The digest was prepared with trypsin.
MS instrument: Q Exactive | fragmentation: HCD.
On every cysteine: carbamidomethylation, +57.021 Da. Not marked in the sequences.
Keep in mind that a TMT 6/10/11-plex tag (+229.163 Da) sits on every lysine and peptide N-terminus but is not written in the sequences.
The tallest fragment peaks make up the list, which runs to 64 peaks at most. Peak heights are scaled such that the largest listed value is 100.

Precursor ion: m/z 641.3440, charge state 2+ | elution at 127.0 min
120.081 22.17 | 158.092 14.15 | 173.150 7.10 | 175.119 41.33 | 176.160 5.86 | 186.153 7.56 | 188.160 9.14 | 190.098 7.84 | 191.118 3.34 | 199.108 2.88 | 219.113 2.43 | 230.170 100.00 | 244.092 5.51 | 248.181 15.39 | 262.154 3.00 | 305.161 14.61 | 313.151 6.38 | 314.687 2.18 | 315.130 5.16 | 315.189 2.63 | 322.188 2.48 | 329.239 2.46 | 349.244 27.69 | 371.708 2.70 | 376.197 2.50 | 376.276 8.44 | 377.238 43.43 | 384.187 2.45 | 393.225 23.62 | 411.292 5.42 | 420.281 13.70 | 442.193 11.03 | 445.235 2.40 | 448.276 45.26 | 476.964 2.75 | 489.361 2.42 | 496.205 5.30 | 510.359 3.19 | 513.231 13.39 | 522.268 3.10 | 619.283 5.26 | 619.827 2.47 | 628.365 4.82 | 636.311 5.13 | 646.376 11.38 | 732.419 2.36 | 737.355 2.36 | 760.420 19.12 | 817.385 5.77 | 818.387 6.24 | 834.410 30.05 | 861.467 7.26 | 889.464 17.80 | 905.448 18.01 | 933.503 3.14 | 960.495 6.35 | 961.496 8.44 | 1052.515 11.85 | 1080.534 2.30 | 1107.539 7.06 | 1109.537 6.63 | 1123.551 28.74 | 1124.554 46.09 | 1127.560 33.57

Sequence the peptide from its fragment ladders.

In neutral form, the 2+ precursor at m/z 641.3440 has a mass of 1280.673 Da.

The y series goes from the C-terminus, and its starting value is water plus a proton (19.018):
y1 175.119: +156.101 = R
y2 322.188: +147.069 = F
y3 393.225: +71.037 = A
y4 522.268: +129.043 = E
y5 636.311: +114.043 = N
y6 737.355: +101.044 = T
y7 834.410: +97.055 = P
y8 905.448: +71.038 = A
Step from the last y ion to MH+: 376.23 = F with the terminal +229.16

b ions in order from the N-terminus, measured from a proton (1.007):
b1 377.238: +376.231 = F with the terminal +229.16
b2 448.276: +71.038 = A
b4 646.376: +198.100 = a mass that would fit P + T
b5 760.420: +114.044 = N
b6 889.464: +129.044 = E
b7 960.495: +71.031 = A
Subtracting water and the last b ion from MH+: 303.18 = a mass that would fit F + R

The sequence assigned to this spectrum is FAPTNEAFR, and its computed mass is 1280.672 Da.

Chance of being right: 0.99
Peak labels: 175.12 (y1), 322.19 (y2), 393.23 (y3), 522.27 (y4), 636.31 (y5), 737.36 (y6), 834.41 (y7), 905.45 (y8), 377.24 (b1), 448.28 (b2), 646.38 (b4), 760.42 (b5), 889.46 (b6), 960.50 (b7), 158.09 (y1-NH3), 305.16 (y2-NH3), 376.20 (y3-NH3), 619.28 (y5-NH3), 817.39 (y7-NH3), 628.37 (b4-H2O), 349.24 (a1), 420.28 (a2), 861.47 (a6), 191.12 (int. AF-CO), 199.11 (int. PT), 219.11 (int. AF), 244.09 (int. NE), 313.15 (int. PTN), 315.13 (int. NEA), 384.19 (int. APTN), 442.19 (int. PTNE), 513.23 (int. PTNEA), 120.08 (imm F), 230.17 (whole tag)